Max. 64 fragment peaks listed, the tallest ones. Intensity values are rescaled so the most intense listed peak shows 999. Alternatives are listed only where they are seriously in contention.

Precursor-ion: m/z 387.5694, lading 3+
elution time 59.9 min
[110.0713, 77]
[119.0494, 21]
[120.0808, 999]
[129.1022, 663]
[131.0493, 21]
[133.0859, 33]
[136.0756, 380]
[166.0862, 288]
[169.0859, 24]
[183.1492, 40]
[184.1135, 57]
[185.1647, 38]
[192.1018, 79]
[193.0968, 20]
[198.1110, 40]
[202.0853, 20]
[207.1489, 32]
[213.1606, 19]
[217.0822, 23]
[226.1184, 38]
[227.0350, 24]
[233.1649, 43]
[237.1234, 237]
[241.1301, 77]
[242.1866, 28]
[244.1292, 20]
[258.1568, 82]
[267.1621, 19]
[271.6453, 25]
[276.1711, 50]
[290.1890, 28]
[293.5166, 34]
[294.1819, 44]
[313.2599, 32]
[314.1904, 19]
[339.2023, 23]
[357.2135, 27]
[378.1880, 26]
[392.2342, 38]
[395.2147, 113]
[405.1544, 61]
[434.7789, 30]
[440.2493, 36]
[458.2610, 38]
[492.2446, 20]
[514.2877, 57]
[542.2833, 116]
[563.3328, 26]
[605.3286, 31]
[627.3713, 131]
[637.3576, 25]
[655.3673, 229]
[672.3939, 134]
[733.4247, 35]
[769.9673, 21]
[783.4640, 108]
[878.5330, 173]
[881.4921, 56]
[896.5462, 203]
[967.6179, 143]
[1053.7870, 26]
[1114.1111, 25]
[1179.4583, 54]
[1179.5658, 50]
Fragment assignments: 166.0862 y1 | 258.1568 b2 | 395.2147 b3 | 198.1110 b3²⁺ | 542.2833 b4 | 271.6453 b4²⁺ | 655.3673 b5 | 783.4640 b6 | 392.2342 b6²⁺ | 896.5462 b7 | 241.1301 b2-NH3 | 378.1880 b3-NH3 | 637.3576 b5-H2O | 878.5330 b7-H2O | 514.2877 a4 | 627.3713 a5 | 185.1647 int(LV-CO) | 213.1606 int(LV) | 242.1866 int(LK) | 110.0713 H immonium | 120.0808 F immonium
Sequence: TRHFLKLVF [0.99]
Monoisotopic mass: 1159.6866 Da
Precursor error: -0.2 ppm
Bond coverage: 7 of 8
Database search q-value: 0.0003
Protein match: Exportin-4 (XPO4, Q9C0E2)
Precursor neutral mass: 1159.686 Da
Order not shown by the fragments: T1-R2

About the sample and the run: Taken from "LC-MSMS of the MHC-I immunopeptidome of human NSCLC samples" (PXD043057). The sample analysed here came from Homo sapiens. Conditions of this sample: material: lung tumor tissue; clinical group: non-small cell lung carcinoma; extract: MHC class I immunoprecipitation (W6/32), eluted peptides. No digest: the peptides were measured without adding a protease. MS/MS acquired on orbitrap.